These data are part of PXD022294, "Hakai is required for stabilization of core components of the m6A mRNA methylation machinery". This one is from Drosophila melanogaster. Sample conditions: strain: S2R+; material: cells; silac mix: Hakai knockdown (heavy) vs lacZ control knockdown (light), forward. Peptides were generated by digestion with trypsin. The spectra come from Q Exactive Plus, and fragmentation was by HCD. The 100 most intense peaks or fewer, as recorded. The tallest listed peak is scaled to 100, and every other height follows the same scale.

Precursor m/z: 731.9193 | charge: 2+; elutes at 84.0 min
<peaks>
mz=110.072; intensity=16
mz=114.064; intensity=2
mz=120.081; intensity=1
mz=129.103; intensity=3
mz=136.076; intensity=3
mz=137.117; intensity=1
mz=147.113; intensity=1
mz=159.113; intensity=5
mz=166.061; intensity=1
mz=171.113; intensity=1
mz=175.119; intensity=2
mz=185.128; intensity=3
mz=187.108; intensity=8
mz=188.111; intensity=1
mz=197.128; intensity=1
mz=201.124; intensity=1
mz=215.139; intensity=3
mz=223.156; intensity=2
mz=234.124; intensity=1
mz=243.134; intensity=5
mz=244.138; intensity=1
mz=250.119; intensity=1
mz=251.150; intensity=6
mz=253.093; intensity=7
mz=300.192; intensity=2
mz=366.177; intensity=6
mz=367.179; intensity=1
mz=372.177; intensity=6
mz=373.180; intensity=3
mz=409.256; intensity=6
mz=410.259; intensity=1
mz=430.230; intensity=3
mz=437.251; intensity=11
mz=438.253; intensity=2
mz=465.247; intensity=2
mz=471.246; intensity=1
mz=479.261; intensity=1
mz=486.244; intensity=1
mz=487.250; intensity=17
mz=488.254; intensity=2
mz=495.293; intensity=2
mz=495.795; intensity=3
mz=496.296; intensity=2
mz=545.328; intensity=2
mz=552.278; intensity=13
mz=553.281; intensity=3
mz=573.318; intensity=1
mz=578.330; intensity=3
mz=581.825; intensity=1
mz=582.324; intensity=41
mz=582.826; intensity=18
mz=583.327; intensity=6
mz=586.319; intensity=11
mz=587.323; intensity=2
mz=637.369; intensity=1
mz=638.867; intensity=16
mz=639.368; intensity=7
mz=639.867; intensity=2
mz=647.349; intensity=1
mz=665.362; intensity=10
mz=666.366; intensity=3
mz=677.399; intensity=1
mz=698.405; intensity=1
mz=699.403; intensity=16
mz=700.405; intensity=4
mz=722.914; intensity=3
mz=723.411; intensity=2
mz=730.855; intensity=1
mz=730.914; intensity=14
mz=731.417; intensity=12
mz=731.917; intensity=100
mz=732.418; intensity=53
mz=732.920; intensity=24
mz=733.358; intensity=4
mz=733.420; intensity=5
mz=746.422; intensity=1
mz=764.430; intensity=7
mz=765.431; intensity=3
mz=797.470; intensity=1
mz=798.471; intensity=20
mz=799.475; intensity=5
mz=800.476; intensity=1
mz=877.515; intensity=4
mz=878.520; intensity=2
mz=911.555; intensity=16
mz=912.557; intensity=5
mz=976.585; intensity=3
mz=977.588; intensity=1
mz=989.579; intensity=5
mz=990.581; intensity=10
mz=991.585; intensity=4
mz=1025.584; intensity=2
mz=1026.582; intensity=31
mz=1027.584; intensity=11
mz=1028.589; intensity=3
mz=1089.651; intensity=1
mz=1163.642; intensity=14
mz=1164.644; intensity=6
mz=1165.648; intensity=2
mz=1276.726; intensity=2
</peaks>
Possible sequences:
* SVIHDIVLVGGSTR(+10.01): 0.99
Modified residues: a heavy SILAC label on R14
Formula: C57[13C]6H109N15[15N]4O20
Calculated mass: 1461.8179 Da
Precursor mass error: +4.2 ppm
Explained intensity: 84%
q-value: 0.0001
From protein: Heat shock 70 kDa protein cognate 4 (Hsc70-4, P11147)
Location: 329-342
Protein's organism: Drosophila melanogaster
Stretches of unproven order: S1-V2, G11-T13
Explained peaks:
m/z 185.128: y1+
m/z 430.230: y4+
m/z 487.250: y5+
m/z 586.319: y6+
m/z 699.403: y7+
m/z 798.471: y8+
m/z 911.555: y9+
m/z 1026.582: y10+
m/z 1163.642: y11+
m/z 582.324: y11++
m/z 1276.726: y12+
m/z 638.867: y12++
m/z 187.108: b2+
m/z 300.192: b3+
m/z 437.251: b4+
m/z 552.278: b5+
m/z 665.362: b6+
m/z 764.430: b7+
m/z 877.515: b8+
m/z 976.585: b9+
m/z 573.318: y11-H2O++
m/z 647.349: b6-H2O+
m/z 746.422: b7-H2O+
m/z 159.113: a2+
m/z 409.256: a4+
m/z 637.369: a6+
m/z 722.914: precursor-H2O++
m/z 731.917: precursor++
m/z 223.156: int(IH-CO)
m/z 251.150: int(IH)
m/z 253.093: int(HD)
m/z 366.177: int(IHD)
m/z 465.247: int(VIHD)
m/z 479.261: int(IHDI)
m/z 110.072: imm H
m/z 188.111: b2+ isotope
m/z 367.179: int(IHD) isotope
m/z 410.259: a4+ isotope
m/z 438.253: b4+ isotope
m/z 488.254: y5+ isotope
m/z 553.281: b5+ isotope
m/z 582.826: y11++ isotope
m/z 583.327: y11++ 2nd isotope
m/z 587.323: y6+ isotope
m/z 639.368: y12++ isotope
m/z 639.867: y12++ 2nd isotope
m/z 666.366: b6+ isotope
m/z 700.405: y7+ isotope
m/z 723.411: precursor-H2O++ isotope
m/z 732.418: precursor++ isotope
m/z 732.920: precursor++ 2nd isotope
m/z 733.420: precursor++ 3rd isotope
m/z 765.431: b7+ isotope
m/z 799.475: y8+ isotope
m/z 800.476: y8+ 2nd isotope
m/z 878.520: b8+ isotope
m/z 912.557: y9+ isotope
m/z 977.588: b9+ isotope
m/z 1027.584: y10+ isotope
m/z 1028.589: y10+ 2nd isotope
m/z 1164.644: y11+ isotope
m/z 1165.648: y11+ 2nd isotope